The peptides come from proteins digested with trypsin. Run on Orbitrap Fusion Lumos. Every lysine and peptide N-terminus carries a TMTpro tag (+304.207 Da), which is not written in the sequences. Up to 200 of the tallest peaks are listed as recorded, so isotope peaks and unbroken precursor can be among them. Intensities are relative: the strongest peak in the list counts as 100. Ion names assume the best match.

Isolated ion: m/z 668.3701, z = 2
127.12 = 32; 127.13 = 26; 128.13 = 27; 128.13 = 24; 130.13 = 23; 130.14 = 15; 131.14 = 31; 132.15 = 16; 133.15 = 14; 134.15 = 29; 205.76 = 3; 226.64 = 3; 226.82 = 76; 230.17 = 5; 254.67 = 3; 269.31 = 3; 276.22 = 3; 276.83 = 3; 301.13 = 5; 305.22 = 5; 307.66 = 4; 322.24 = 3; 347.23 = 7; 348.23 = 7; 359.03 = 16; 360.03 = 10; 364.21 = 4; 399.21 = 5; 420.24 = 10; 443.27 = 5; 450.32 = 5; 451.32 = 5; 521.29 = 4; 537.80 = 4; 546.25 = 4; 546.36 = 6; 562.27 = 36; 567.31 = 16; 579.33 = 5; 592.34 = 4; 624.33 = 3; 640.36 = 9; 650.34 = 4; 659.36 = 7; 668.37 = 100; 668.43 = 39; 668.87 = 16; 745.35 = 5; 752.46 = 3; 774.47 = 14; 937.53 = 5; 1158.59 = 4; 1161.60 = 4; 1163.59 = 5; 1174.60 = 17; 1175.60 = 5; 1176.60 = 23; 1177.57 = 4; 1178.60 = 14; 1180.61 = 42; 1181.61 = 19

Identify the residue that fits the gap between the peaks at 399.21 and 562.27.
The residue mass of tyrosine (Y) is 163.06, which matches the gap of 163.06.

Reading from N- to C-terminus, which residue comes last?
Arginine, R.

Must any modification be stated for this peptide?
Modifications to report: none.

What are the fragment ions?
- y3 +HSR, 399.21
- y4 +Y, 562.27
- b3 +GAL, 546.36
- b5 +LD, 774.47
- b6 +Y, 937.53
- b7²⁺ +H, 537.80
- parent-H2O²⁺, 659.36
- parent²⁺, 668.37
- cleaved tag, 305.22
- tag reporter, 127.12
- tag reporter, 127.13
- tag reporter, 128.13
- tag reporter, 128.13
- tag reporter, 130.13
- tag reporter, 130.14
- tag reporter, 131.14
- tag reporter, 132.15
- tag reporter, 133.15
- tag reporter, 134.15
- parent²⁺ iso1, 668.87

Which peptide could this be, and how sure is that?
GALLDYHSR
Assignment confidence: firm, 98%
Competing matches: none close

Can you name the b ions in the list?
b3, b5, b6 and b7.

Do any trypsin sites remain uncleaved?
It has none.